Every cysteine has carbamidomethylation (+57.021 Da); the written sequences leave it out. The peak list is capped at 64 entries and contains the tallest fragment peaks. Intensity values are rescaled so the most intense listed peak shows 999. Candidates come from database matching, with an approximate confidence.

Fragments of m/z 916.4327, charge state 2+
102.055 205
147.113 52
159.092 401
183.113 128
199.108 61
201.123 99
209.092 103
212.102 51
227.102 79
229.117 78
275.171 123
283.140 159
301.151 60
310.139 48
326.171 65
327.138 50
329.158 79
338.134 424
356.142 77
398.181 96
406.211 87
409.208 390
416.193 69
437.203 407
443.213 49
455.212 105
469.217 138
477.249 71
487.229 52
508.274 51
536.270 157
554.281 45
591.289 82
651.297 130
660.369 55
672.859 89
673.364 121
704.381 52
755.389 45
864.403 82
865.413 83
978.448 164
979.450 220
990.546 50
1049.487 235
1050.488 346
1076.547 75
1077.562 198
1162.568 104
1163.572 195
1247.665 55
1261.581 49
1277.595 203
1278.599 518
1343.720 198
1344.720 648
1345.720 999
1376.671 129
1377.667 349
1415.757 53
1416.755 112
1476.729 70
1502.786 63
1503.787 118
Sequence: EPEVVDLANCLNAMGAK via the M+1 peak
Confidence in the match: 0.60
Could also be: EPEVVDLAN(deam)CLNAMGAK 0.20; something else 0.20
Fragment annotation (first sequence): y12 M+1 = 1278.599, b3-H2O = 338.134, b4-H2O = 437.203, y13 M+1 = 1377.667, y10 M+1 = 1050.488, y10 = 1049.487, y9 M+1 = 979.450, a1 = 102.055, y12 = 1277.595, y11 M+1 = 1163.572, y9 = 978.448, b5-H2O = 536.270, b6-H2O = 651.297, y13 = 1376.671, y3 = 275.171, b4 = 455.212, y11 = 1162.568, b2-H2O = 209.092, y2-NH3 = 201.123, y4 = 406.211, y8 M+1 = 865.413, y6 = 591.289, y8 = 864.403, b2 = 227.102, b3 = 356.142, y5 = 477.249, int. PEV = 326.171, a2 = 199.108, y7 = 704.381, y1 = 147.113, int. EVVD = 443.213, b5 = 554.281

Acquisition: Digestion: trypsin. Fragment spectra were generated by HCD and measured on Orbitrap Exploris 480.